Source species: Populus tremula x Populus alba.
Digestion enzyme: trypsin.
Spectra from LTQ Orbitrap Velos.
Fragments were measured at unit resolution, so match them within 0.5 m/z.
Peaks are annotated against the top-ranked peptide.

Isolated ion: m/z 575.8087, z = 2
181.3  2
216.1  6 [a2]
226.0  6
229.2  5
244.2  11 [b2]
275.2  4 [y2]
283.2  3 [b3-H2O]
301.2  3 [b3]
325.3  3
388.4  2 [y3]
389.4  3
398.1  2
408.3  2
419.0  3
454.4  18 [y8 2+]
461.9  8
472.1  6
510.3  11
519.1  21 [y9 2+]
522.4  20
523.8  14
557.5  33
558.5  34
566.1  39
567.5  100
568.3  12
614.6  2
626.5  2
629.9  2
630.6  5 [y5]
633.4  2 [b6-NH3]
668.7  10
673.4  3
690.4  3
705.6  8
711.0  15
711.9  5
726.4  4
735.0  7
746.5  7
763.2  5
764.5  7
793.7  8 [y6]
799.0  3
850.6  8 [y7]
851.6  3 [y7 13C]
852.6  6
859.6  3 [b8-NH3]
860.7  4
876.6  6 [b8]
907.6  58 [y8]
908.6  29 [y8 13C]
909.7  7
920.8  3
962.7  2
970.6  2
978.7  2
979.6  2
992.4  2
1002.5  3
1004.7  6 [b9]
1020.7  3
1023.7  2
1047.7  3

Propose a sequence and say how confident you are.
NEGGYEIIKK (99%)

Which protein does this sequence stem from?
Glutamine synthetase (POPTR_004G085400, B9H3C0, Populus trichocarpa), residues 259 to 268 (other genes whose proteins hold it: 1).

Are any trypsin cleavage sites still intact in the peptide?
Missed after K9; count 1.